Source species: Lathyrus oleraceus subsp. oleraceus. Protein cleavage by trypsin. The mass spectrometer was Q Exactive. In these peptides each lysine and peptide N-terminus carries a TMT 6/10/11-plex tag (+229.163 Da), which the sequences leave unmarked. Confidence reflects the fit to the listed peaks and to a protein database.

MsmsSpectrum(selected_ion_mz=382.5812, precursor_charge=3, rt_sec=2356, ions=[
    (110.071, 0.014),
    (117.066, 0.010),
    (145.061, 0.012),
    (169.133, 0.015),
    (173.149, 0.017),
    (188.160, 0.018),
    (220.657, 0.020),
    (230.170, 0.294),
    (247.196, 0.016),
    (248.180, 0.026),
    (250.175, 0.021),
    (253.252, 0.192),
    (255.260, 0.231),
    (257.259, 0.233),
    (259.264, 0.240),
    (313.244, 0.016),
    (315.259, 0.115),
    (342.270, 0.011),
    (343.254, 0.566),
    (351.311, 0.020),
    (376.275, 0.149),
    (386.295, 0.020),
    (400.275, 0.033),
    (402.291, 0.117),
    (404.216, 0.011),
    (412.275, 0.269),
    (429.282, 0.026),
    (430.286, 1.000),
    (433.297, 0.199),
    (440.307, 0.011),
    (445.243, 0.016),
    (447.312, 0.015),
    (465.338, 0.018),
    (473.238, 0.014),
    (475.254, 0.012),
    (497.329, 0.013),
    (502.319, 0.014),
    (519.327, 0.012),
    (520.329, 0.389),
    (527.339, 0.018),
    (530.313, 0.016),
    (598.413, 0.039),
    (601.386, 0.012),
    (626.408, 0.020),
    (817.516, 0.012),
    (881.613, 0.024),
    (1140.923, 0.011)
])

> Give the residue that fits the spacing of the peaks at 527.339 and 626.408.
The spacing comes out at 99.069. That corresponds to valine (V), residue mass 99.068.

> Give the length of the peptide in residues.
A total of 7 residues.

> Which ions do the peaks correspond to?
* 376.275 = y1
* 433.297 = y2
* 520.329 = y3
* 343.254 = b1
* 430.286 = b2
* 527.339 = b3
* 626.408 = b4
* 502.319 = y3-H2O
* 601.386 = y4-H2O
* 412.275 = b2-H2O
* 315.259 = a1
* 402.291 = a2
* 598.413 = a4
* 117.066 = int SG-CO
* 145.061 = int SG
* 230.170 = whole tag

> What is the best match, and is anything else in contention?
LSPVSGK, very strong

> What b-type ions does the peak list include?
b1, b2, b3 and b4.

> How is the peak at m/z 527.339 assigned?
The annotation at m/z 527.339 is b3, which stands for the first 3 residues (LSP), charge 1+.